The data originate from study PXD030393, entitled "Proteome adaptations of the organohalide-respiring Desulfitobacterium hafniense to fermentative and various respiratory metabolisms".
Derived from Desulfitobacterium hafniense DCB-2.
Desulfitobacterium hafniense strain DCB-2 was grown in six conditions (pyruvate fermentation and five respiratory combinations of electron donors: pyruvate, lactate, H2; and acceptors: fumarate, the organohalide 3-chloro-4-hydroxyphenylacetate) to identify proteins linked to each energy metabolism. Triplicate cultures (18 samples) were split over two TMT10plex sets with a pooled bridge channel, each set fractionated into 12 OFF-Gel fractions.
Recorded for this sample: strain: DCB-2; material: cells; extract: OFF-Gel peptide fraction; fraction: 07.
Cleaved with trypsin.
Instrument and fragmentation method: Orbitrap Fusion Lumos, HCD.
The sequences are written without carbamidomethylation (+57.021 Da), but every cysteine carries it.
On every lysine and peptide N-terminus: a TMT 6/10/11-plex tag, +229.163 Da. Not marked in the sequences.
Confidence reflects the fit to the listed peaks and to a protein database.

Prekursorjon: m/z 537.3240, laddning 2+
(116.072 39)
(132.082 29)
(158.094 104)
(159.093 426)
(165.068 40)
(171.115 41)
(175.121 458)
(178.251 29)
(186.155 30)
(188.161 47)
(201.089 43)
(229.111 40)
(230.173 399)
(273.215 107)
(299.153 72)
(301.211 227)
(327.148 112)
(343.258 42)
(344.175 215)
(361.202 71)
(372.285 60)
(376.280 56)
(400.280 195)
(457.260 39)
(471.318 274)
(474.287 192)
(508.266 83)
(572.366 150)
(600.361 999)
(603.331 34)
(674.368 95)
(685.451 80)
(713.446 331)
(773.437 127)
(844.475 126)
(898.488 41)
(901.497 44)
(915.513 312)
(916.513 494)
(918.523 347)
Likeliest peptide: AGLELWR
Estimated probability: 98%
Could also be: -
Monoisotopic mass: 1072.6232 Da; Precursor error: +9.5 ppm; Explained intensity: 64%; Bond coverage: 5 of 6; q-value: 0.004; Protein: Uncharacterized protein (Dhaf_0102, B8FY66); Protein positions: 5-11; Taxon: Desulfitobacterium hafniense; Measured neutral mass: 1072.633 Da; Termini: one end was not made by the enzyme
Assignments:
| m/z | ion |
|---|---|
| 158.094 | y(1)-NH3 |
| 159.093 | imm. W |
| 171.115 | int. GL |
| 175.121 | y(1) |
| 230.173 | whole tag |
| 273.215 | a(1) |
| 301.211 | b(1) |
| 344.175 | y(2)-NH3 |
| 361.202 | y(2) |
| 457.260 | y(3)-NH3 |
| 471.318 | b(3) |
| 474.287 | y(3) |
| 572.366 | a(4) |
| 600.361 | b(4) |
| 603.331 | y(4) |
| 685.451 | a(5) |
| 713.446 | b(5) |
| 773.437 | y(6) |